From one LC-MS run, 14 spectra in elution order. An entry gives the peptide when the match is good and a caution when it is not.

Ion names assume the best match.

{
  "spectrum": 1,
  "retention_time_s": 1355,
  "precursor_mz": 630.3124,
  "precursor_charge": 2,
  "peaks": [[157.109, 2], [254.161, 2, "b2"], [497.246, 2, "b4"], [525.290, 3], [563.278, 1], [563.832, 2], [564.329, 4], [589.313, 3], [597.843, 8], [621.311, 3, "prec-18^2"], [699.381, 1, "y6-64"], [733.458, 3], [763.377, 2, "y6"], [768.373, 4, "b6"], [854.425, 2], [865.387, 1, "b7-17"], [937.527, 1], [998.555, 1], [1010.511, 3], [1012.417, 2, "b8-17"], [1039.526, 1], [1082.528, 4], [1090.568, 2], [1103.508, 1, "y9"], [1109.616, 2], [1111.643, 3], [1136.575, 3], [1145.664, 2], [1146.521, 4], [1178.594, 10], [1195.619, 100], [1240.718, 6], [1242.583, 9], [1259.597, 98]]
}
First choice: RPQDRDNM[+15.9949]VL (0.90)

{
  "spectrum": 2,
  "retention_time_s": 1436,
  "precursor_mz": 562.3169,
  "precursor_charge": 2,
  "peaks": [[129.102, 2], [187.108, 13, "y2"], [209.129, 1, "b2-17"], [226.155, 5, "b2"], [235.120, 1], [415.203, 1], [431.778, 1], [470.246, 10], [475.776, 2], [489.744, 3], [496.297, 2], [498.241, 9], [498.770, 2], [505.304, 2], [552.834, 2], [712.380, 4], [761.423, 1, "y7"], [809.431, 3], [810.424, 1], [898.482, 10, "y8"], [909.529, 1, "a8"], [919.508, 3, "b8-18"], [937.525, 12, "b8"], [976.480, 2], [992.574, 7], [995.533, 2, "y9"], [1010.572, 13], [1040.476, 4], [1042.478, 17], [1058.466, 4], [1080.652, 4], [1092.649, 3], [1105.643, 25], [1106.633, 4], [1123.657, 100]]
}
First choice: KPHEKIGFPA (0.90)

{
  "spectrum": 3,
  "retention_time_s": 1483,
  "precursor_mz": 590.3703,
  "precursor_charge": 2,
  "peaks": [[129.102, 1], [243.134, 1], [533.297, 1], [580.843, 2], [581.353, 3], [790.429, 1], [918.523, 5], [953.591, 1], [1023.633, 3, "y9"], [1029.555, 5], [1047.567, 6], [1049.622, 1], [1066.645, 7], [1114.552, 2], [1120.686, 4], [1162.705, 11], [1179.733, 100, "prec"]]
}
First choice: RPLNRPKVSL (0.60)

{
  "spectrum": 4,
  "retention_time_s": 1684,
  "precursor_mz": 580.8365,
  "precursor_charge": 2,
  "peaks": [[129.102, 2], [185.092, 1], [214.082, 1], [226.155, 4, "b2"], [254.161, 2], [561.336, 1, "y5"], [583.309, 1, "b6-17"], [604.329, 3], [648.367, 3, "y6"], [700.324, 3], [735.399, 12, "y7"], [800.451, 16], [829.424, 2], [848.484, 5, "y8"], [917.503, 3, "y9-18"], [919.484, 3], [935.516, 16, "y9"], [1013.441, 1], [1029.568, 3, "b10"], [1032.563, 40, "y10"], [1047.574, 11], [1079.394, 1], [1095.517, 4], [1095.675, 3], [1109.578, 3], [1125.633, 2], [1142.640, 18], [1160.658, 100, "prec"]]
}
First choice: KPSISSSVSRL (0.99)

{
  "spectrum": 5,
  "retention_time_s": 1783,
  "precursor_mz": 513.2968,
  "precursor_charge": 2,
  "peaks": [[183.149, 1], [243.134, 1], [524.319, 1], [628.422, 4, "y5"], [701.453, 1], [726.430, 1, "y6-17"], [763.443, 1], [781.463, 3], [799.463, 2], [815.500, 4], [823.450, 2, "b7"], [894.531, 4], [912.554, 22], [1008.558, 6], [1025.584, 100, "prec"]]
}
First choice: GPQDRLRAL (0.90)
Further peaks fit a co-eluting peptide: LPNAKIKEL (2+), giving b5 524.319, y6 701.453, y7 815.500, y8 912.554

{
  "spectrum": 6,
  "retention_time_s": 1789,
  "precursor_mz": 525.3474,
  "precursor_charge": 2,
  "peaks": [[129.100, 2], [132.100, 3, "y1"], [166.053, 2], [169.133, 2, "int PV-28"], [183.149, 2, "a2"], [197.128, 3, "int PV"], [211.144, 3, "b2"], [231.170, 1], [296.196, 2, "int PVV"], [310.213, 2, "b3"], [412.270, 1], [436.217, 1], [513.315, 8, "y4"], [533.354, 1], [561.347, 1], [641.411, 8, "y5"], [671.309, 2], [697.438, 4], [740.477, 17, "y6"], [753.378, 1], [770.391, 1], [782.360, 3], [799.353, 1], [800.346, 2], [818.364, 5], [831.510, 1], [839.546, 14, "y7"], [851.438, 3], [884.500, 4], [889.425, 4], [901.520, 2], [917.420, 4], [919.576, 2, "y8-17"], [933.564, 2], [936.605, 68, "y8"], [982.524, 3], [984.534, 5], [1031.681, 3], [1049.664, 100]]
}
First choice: IPVVKPRQL (0.99)

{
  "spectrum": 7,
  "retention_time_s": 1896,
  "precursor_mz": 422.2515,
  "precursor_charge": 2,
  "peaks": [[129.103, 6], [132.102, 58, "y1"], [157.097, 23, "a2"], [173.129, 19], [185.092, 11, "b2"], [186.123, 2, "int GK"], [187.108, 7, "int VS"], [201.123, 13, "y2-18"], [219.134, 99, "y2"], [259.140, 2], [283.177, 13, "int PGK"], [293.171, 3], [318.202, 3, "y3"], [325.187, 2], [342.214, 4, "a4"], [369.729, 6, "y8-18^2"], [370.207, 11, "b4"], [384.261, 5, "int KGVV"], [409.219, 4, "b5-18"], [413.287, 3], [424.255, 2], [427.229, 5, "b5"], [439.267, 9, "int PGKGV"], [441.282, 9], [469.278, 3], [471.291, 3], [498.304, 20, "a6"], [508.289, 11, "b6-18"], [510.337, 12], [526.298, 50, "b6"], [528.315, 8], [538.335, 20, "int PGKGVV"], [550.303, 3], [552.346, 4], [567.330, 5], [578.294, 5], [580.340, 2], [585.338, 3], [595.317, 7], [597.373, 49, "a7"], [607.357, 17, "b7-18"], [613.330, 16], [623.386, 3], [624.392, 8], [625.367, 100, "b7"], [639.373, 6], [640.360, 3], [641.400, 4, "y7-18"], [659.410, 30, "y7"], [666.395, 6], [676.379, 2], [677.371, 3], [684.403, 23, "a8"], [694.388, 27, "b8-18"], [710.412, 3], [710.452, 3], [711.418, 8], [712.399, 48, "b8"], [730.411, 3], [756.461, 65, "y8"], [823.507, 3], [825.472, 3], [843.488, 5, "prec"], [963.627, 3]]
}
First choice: SPGKGVVSL (0.99)

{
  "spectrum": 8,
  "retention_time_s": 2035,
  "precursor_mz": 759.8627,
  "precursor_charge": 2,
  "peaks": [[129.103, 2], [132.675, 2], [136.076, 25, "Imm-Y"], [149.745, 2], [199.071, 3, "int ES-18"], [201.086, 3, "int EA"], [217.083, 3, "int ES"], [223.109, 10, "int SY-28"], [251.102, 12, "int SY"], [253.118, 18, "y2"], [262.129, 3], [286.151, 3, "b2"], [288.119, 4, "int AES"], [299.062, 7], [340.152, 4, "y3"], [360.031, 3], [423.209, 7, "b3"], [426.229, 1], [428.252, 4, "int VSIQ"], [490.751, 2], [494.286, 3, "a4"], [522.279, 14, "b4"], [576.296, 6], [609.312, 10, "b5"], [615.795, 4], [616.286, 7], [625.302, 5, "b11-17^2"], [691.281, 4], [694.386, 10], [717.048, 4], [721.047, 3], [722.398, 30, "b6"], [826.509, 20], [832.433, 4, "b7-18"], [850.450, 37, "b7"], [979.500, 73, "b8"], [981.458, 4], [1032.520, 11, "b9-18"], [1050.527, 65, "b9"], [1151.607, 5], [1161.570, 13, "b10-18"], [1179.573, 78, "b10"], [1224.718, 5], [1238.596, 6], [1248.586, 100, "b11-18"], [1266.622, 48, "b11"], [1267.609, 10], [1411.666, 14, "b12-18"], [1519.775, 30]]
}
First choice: ERHVSIQEAESYA (0.99)

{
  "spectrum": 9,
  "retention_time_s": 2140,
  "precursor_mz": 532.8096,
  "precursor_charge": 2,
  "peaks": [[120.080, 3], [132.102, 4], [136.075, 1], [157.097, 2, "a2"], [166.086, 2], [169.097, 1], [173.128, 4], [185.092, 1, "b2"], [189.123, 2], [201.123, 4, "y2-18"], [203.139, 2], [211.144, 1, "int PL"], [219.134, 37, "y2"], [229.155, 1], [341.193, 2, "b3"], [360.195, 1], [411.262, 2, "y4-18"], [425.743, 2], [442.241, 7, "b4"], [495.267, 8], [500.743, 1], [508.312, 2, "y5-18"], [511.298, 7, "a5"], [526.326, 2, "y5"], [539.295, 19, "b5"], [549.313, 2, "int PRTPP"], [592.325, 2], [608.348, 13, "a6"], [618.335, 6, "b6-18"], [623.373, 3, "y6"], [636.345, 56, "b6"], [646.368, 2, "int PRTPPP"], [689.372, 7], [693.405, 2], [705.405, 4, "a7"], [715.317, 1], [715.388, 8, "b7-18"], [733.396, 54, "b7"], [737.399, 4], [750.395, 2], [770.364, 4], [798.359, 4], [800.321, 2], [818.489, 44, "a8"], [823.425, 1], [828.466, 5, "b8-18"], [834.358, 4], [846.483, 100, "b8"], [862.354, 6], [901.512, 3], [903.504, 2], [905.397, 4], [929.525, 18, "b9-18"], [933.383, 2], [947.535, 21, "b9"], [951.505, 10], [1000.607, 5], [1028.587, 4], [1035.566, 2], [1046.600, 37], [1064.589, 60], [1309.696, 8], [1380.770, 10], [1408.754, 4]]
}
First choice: SPRTPPPLTV (0.99)

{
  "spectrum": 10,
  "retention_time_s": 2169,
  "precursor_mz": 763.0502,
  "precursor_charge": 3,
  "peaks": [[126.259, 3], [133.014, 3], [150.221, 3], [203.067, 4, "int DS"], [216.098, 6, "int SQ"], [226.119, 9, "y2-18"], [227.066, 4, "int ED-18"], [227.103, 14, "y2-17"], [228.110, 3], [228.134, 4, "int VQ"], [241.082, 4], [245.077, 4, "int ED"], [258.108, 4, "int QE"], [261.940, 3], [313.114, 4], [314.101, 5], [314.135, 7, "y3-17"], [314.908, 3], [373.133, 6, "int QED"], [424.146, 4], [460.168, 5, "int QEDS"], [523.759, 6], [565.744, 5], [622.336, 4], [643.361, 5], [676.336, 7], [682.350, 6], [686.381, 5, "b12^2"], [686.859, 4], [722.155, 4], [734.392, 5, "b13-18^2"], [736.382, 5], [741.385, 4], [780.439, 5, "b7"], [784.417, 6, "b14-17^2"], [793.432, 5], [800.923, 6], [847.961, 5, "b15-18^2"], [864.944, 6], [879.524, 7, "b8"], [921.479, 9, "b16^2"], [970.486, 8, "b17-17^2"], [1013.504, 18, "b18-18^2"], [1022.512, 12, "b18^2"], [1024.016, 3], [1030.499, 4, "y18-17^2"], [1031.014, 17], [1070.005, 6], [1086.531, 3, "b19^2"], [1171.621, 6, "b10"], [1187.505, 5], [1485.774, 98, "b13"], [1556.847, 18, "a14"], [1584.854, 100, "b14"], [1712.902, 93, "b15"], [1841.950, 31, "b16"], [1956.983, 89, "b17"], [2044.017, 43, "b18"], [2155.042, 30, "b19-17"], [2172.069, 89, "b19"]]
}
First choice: LPGNNRKVYELSNVQEDSQP (0.99)

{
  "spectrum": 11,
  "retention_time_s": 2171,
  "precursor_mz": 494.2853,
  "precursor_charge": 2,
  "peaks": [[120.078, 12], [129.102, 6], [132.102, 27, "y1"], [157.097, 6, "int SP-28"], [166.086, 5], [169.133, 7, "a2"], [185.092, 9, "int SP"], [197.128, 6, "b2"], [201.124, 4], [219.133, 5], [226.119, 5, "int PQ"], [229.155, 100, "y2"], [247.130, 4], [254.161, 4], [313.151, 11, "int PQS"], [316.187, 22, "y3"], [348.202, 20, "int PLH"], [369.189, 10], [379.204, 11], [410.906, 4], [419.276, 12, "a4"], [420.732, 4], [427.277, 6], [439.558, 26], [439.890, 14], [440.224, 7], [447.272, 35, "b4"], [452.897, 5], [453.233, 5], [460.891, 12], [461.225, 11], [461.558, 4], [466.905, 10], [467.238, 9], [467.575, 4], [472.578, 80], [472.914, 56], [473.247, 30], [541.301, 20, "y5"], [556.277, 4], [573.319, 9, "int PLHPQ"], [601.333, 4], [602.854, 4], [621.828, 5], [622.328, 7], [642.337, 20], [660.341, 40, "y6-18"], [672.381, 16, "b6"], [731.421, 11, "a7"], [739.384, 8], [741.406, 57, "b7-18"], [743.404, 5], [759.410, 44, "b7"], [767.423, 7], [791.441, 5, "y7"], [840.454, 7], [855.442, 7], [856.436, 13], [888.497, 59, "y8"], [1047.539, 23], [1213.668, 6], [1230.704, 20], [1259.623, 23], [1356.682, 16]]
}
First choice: VPLHPQSPL (0.99)

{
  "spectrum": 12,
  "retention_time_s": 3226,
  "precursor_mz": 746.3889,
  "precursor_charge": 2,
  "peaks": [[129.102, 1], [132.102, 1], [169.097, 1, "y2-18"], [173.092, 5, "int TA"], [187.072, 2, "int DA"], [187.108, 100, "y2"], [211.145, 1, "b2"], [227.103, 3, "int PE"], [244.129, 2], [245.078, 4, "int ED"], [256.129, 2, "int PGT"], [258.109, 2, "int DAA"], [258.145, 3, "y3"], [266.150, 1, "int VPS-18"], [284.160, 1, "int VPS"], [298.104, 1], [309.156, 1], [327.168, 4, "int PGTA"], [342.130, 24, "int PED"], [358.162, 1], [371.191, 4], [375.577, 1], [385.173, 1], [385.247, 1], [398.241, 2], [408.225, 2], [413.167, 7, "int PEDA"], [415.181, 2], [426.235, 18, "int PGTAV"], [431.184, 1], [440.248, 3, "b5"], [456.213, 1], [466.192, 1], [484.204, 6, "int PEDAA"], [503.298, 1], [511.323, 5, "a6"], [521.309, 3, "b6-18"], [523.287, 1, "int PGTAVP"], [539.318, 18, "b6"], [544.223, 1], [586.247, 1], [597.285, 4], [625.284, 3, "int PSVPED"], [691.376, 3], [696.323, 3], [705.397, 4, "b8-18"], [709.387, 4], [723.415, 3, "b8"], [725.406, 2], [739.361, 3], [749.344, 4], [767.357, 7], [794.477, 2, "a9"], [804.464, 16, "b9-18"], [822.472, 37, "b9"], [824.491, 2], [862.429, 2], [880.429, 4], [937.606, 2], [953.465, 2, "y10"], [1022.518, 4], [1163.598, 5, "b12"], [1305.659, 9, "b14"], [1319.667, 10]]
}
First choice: LPGTAVPSVPEDAAPA (0.99)

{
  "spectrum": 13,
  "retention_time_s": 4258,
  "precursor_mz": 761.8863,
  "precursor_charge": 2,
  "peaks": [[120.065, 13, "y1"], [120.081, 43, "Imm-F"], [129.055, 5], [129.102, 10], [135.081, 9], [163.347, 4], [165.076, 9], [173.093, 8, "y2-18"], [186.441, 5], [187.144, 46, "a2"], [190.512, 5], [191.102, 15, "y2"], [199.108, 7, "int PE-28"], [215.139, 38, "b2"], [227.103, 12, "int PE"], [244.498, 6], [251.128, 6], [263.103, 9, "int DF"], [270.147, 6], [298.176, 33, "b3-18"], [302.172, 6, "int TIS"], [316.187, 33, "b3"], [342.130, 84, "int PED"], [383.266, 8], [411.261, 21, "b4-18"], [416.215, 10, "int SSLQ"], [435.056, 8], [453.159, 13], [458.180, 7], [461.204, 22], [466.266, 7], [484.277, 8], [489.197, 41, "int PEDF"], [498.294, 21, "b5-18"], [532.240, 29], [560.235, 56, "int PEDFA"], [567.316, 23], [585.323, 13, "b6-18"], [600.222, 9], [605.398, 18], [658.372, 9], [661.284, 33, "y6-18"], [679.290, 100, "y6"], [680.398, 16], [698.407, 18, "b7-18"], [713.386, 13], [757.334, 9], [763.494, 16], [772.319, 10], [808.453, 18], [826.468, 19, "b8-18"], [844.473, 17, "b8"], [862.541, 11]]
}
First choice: TLTISSLQPEDFAT (0.90)

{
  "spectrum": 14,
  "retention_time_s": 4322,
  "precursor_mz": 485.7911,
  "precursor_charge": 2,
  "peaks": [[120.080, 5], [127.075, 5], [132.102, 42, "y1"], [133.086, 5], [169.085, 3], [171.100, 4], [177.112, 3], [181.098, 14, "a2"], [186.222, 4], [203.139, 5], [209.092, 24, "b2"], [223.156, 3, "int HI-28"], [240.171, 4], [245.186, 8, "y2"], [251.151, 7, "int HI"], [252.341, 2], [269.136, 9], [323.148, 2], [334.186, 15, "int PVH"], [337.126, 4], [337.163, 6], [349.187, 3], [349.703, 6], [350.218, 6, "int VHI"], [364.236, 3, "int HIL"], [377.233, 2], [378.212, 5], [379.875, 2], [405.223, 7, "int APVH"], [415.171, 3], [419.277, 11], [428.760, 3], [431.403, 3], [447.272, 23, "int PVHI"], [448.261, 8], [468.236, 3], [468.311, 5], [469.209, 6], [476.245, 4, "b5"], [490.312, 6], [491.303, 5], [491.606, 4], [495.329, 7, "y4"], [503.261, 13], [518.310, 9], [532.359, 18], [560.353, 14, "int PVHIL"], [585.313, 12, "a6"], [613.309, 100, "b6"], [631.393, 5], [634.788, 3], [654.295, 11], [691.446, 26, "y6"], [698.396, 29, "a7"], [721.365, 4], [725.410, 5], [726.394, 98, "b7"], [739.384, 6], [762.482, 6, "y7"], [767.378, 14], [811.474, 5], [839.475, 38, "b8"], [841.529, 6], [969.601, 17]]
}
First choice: [-17.0265]-QPAPVHILL (0.99)

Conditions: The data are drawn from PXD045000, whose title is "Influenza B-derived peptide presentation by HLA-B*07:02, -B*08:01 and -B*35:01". Species of origin: Homo sapiens. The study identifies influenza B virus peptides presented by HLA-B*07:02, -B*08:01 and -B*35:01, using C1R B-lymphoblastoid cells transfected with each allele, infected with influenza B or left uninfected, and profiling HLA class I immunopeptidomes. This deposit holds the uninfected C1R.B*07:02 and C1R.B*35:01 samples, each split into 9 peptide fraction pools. Sample details: strain: C1R.B*07:02; material: B-lymphoblastoid cells; genotype: transfected with HLA-B*07:02; treatment: uninfected; extract: HLA class I peptides immunopurified with W6/32 antibody; fraction: pool 4. Digestion protocol: none (no protease). Instrument: Q Exactive.